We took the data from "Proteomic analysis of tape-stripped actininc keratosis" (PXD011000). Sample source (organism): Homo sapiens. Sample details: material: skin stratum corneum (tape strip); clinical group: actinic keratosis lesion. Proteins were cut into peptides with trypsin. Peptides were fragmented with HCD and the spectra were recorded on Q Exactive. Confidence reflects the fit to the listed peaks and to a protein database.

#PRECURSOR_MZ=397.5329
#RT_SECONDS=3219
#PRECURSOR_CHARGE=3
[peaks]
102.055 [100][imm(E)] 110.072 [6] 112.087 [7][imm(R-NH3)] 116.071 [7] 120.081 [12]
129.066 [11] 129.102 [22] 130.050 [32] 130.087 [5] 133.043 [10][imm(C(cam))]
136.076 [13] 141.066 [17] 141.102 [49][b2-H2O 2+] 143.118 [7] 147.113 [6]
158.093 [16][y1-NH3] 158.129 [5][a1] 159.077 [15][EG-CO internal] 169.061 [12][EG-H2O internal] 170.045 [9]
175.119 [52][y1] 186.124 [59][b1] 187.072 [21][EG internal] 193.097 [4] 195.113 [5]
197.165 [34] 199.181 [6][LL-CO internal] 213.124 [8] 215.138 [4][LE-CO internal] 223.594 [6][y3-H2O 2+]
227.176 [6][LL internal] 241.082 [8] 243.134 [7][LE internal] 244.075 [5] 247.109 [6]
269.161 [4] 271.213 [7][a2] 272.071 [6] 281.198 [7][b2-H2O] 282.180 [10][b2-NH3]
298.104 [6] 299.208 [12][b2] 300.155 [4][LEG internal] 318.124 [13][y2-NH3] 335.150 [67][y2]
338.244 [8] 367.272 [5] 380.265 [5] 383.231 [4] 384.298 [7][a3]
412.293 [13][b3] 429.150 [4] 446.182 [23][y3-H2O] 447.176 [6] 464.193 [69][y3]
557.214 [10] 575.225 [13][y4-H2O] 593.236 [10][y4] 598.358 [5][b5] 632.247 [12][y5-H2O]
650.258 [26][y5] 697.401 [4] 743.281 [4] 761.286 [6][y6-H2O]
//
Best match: (cam)-KLLEGEEC(cam)R
Confidence in the match: very likely, 90%
Alternative assignments: none
Theoretical neutral mass: 1189.5761 Da | Error: +0.6 ppm | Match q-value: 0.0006 | Order not shown by the fragments: none